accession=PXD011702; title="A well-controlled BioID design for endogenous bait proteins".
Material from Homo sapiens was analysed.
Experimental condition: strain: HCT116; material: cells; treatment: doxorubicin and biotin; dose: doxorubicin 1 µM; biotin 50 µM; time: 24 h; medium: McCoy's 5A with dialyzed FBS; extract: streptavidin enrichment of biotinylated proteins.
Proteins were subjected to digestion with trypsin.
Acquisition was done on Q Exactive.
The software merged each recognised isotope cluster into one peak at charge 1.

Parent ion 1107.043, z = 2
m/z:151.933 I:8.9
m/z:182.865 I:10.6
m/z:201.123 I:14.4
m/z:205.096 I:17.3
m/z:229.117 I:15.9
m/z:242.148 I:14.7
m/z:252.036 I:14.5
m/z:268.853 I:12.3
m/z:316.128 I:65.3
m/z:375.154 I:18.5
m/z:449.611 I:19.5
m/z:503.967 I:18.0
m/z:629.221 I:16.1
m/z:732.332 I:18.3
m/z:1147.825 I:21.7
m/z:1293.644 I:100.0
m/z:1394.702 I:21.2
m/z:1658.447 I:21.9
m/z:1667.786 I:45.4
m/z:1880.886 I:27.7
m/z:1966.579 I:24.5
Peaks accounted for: 205.096 y1 | 242.148 b2 | 1293.644 b11 | 1394.702 b12 | 1667.786 b15 | 316.128 y2-H2O | 201.123 VT internal | 229.117 VE internal
What it could be:
1) LQVEHPVTEM(ox)ITGTDLVEW (70%)
2) LQVEH(ox)PVTEMITGTDLVEW (10%)
3) LQVEHP(ox)VTEMITGTDLVEW (5%)
Protein's organism: Homo sapiens